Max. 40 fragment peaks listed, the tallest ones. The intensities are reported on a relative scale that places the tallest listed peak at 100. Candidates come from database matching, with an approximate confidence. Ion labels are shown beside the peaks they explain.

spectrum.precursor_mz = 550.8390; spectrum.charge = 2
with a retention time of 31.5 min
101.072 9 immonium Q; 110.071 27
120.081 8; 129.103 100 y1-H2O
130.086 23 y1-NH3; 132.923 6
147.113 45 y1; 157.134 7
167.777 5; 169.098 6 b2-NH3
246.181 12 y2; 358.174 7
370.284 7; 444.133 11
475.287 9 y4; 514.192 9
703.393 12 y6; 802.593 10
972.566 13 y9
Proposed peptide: KGLVLDQTVK (firm, 99%)
Chemical formula: C49H89N13O15; Calculated mass: 1099.6601 Da; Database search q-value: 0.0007

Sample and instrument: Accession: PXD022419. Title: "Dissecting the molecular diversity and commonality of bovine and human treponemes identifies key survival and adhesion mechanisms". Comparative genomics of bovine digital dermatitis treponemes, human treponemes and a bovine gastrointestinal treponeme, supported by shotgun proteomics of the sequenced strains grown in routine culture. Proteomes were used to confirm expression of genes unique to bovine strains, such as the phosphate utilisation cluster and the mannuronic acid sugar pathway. Recorded for this sample: material: cell pellet. Digestion protease: trypsin. For these measurements the instrument was Q Exactive.